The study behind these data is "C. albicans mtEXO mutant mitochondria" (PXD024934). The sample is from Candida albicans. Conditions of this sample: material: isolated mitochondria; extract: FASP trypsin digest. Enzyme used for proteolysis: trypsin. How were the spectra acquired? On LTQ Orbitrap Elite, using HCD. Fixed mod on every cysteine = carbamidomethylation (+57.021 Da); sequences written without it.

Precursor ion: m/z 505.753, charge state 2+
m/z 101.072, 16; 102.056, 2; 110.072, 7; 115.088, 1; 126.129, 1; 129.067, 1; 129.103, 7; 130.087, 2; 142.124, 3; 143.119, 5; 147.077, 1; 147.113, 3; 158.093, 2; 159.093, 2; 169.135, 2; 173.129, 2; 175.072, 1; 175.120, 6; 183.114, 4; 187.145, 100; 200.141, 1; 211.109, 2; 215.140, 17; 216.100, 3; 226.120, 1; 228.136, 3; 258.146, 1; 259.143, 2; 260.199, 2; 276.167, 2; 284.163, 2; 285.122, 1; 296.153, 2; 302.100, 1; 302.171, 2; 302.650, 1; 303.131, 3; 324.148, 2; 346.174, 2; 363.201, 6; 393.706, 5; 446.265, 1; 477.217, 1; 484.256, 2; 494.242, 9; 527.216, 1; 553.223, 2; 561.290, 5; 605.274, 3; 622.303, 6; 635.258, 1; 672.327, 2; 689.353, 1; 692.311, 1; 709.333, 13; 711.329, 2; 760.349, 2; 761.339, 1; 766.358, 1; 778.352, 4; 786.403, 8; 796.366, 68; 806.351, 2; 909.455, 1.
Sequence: TLSSQMSTR
P(correct): 99%
PTMs: none
Share of listed intensity explained: 75%
Bond coverage: 8 of 8
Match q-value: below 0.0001
Source protein: Endoplasmic reticulum chaperone BIP (KAR2, A0A1D8PG96)
Precursor neutral mass: 1009.491 Da
Residues the ladder does not order: none
Ions assigned:
ion	m/z
y1	175.120
y2	276.167
y3	363.201
y4	494.242
y5	622.303
y6	709.333
y7	796.366
y8	909.455
b2	215.140
b3	302.171
y1-NH3	158.093
y2-NH3	259.143
y3-NH3	346.174
y4-NH3	477.217
y5-NH3	605.274
y5-H2O++	302.650
y6-NH3	692.311
y7-H2O	778.352
b3-H2O	284.163
a2	187.145
internal SS-CO	147.077
internal SS	175.072
internal SQ	216.100
internal SSQ-H2O	285.122
internal SSQ	303.131
imm(Q)	101.072